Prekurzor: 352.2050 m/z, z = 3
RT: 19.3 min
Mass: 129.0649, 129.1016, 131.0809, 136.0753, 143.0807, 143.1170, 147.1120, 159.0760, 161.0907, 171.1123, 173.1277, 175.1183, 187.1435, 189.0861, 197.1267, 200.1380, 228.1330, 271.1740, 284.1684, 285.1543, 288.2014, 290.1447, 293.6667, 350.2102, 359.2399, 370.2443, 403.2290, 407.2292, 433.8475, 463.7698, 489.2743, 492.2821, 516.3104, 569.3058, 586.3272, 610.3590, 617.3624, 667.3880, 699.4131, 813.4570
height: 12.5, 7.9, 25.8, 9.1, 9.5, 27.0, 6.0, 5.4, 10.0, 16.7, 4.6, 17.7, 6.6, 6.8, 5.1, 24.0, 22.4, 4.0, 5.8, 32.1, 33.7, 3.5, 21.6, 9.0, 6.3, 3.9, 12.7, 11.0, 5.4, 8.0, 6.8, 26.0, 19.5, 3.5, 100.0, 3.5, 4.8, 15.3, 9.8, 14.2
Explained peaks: y1 = 175.1183 | y2 = 290.1447 | y4 = 489.2743 | y5 = 586.3272 | y5(2+) = 293.6667 | y6 = 699.4131 | y6(2+) = 350.2102 | y7 = 813.4570 | y7(2+) = 407.2292 | y8(2+) = 463.7698 | y9(2+) = 492.2821 | b2 = 129.0649 | y5-NH3 = 569.3058 | y5-NH3(2+) = 285.1543 | int GL-CO = 143.1170 | int GL = 171.1123 | int AK = 200.1380 | int LN = 228.1330
Peptide candidates:
1) AGLNLPAKDR (confidence 0.99)
Calculated mass: 1053.5931 Da
Protein: ATP-dependent RNA helicase cgh-1 (cgh-1, Q95YF3)
Residues whose order the peaks leave open: A7-K8

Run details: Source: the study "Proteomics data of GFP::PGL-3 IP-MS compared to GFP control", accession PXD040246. Organism: Caenorhabditis elegans. Conditions of this sample: material: embryos; treatment: heat stress (26 °C); extract: GFP-Trap immunoprecipitation. Protein digestion was performed with trypsin. Data were collected with HCD fragmentation on Orbitrap Exploris 480.